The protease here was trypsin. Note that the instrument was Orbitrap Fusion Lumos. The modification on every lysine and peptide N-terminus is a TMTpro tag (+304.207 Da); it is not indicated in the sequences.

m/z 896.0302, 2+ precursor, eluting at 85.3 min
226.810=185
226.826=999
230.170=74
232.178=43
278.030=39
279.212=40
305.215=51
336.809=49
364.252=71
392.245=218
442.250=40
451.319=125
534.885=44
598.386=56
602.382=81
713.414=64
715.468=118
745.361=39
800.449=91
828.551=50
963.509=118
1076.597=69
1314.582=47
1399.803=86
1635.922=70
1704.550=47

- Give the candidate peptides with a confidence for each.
  SPILLYSDFK
Est. probability: 99%

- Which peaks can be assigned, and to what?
  intact tag 305.215 | a1 364.252 | b1 392.245 | y1 451.319 | y2 598.386 | b3 602.382 | y3 713.414 | b4 715.468 | y4 800.449 | b5 828.551 | y5 963.509 | y6 1076.597 | y9 1399.803